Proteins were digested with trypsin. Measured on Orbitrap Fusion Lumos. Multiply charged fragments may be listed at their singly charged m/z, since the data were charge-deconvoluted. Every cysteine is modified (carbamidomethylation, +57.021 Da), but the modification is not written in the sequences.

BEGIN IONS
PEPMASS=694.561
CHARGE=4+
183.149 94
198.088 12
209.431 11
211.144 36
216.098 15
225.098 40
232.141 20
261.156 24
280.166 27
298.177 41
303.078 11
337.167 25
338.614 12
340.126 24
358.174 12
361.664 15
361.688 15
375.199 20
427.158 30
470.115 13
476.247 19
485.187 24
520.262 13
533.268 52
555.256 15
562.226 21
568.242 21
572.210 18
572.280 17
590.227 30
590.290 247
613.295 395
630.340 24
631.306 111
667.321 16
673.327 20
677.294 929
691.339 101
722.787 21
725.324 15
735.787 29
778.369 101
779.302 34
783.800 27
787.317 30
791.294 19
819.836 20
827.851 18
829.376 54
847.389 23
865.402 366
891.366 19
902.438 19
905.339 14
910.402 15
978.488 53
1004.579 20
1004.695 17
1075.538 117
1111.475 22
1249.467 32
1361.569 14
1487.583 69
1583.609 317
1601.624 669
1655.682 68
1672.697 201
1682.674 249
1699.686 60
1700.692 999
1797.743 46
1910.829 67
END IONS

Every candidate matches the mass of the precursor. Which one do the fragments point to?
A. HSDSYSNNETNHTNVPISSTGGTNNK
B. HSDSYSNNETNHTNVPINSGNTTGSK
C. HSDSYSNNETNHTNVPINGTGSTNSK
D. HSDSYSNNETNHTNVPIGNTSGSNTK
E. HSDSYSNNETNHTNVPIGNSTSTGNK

A. Matched b and y ion counts: 22 for A, 15 for B, 15 for C, 15 for D and 16 for E.

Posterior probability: 99%
Peak labels: 183.149 -> internal-PI-CO | 198.088 -> internal-TN-H2O | 211.144 -> internal-PI | 216.098 -> internal-TN | 225.098 -> b2 | 261.156 -> y2 | 280.166 -> internal-PIS-H2O | 298.177 -> internal-PIS | 337.167 -> y7-H2O++ | 340.126 -> b3 | 358.174 -> y3-NH3 | 375.199 -> y3 | 427.158 -> b4 | 476.247 -> y4 | 533.268 -> y5 | 562.226 -> a5 | 572.210 -> b5-H2O | 572.280 -> y6-H2O | 590.227 -> b5 | 590.290 -> y6 | 673.327 -> y7-H2O | 691.339 -> y7 | 735.787 -> b13-NH3++ | 778.369 -> y8 | 791.294 -> b7 | 847.389 -> y9-H2O | 865.402 -> y9 | 905.339 -> b8 | 978.488 -> y10 | 1075.538 -> y11 | 1249.467 -> b11 | 1487.583 -> b13 | 1583.609 -> b14-H2O | 1601.624 -> b14 | 1672.697 -> a15 | 1682.674 -> b15-H2O | 1700.692 -> b15 | 1797.743 -> b16 | 1910.829 -> b17